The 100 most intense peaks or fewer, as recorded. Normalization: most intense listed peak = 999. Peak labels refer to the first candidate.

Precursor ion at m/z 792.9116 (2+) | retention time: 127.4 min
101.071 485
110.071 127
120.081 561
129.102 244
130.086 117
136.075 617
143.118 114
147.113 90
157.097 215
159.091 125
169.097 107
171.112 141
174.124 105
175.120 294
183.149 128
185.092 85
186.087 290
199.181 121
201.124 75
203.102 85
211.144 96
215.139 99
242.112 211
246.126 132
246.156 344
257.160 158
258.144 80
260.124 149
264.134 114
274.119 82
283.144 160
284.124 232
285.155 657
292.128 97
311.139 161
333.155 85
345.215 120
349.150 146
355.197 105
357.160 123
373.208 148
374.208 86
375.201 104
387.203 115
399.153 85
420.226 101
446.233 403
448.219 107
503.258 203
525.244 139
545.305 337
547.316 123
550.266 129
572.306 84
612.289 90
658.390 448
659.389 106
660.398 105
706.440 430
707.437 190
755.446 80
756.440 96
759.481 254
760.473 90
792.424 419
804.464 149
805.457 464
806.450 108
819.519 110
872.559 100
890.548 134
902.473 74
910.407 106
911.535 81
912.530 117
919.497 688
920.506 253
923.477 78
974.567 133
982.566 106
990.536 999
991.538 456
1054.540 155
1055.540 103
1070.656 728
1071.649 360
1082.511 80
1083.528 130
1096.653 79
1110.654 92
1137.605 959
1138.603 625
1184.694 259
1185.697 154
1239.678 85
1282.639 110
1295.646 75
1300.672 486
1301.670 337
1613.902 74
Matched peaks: y1 +R = 175.120, y2 +A = 246.156, y3 +E = 375.201, y4 +A = 446.233, y5 +V = 545.305, y6 +L = 658.390, y7 +F = 805.457, y8 +N = 919.497, y9 +A = 990.536, y10 +F = 1137.605, y11 +Y = 1300.672, b2 +VG = 157.097, b3 +Q = 285.155, b4 +Y = 448.219, y8-NH3 = 902.473, b8-NH3 = 910.407, a2 = 129.102, a3 = 257.160, a4 = 420.226, internal VA-CO = 143.118, internal VA = 171.112, internal GQ = 186.087, internal QY-CO = 264.134, internal YF-CO = 283.144, internal QY = 292.128, internal YF = 311.139, internal FAN = 333.155, internal GQY = 349.150, imm(Q) = 101.071, imm(F) = 120.081, imm(Y) = 136.075, y6 iso1 = 659.389, y8 iso1 = 920.506, y9 iso1 = 991.538, y10 iso1 = 1138.603, y11 iso1 = 1301.670
Ranking:
- VGQYFANFLVAEAR | 0.99
Modified residues: none
Theoretical neutral mass: 1583.8096 Da
Precursor error: -0.6 ppm
Share of listed intensity explained: 57%
Cleavages seen: 12 of 13
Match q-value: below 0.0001
Precursor neutral mass: 1583.809 Da
Order not fixed by the main ion series: V1-G2
Another precursor seems to contribute: TTGIVLDSGDGVTHTVPIYEGYALPHAILR/4 at m/z 792.17, with b2 = 203.102, b3 = 260.124, b4 = 373.208, y6 = 706.440, y7 = 819.519, y11 = 1239.678

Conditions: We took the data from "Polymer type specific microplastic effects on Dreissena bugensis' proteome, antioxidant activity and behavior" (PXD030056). This one is from Dreissena rostriformis bugensis. Recorded for this sample: material: digestive gland. Digested with trypsin. Data acquired on Q Exactive HF-X.